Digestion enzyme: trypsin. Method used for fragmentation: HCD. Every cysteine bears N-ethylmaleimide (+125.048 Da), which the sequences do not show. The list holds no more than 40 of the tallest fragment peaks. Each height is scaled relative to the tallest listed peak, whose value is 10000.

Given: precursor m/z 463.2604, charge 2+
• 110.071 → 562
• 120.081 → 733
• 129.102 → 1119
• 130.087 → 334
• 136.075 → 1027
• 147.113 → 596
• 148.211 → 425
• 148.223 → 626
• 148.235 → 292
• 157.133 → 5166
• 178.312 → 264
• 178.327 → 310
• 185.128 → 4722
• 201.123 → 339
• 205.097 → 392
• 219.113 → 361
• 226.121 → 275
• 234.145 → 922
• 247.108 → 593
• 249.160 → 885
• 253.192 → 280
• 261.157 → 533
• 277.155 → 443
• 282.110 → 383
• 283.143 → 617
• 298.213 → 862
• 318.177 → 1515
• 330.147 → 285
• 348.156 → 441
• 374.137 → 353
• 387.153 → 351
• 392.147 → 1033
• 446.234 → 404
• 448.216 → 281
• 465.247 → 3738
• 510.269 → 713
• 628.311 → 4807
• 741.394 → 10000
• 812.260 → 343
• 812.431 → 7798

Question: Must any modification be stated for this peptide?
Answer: Negative.

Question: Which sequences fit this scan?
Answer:
1. IALYFGNK: 99%

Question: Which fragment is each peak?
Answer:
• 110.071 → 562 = ?
• 120.081 → 733 = F immonium
• 129.102 → 1119 = y1-H2O
• 130.087 → 334 = y1-NH3
• 136.075 → 1027 = Y immonium
• 147.113 → 596 = y1
• 148.211 → 425 = ?
• 148.223 → 626 = ?
• 148.235 → 292 = ?
• 157.133 → 5166 = a2
• 178.312 → 264 = ?
• 178.327 → 310 = ?
• 185.128 → 4722 = b2
• 201.123 → 339 = ?
• 205.097 → 392 = internal FG
• 219.113 → 361 = ?
• 226.121 → 275 = ?
• 234.145 → 922 = ?
• 247.108 → 593 = ?
• 249.160 → 885 = internal LY-CO
• 253.192 → 280 = ?
• 261.157 → 533 = y2
• 277.155 → 443 = internal LY
• 282.110 → 383 = ?
• 283.143 → 617 = ?
• 298.213 → 862 = b3
• 318.177 → 1515 = y3
• 330.147 → 285 = ?
• 348.156 → 441 = ?
• 374.137 → 353 = ?
• 387.153 → 351 = ?
• 392.147 → 1033 = ?
• 446.234 → 404 = ?
• 448.216 → 281 = y4-NH3
• 465.247 → 3738 = y4
• 510.269 → 713 = ?
• 628.311 → 4807 = y5
• 741.394 → 10000 = y6
• 812.260 → 343 = ?
• 812.431 → 7798 = y7

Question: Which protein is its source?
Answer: AP-2 complex subunit alpha (FGENESH: predicted gene_8.380, A0A0K3CG15, Rhodotorula toruloides), residues 770 to 777; it is shared, with other genes numbering 2.

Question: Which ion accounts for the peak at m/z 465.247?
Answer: Peak at m/z 465.247, assigned y4: the last 4 residues (FGNK), charge 1+.

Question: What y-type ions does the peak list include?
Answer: y1, y2, y3, y4, y5, y6 and y7.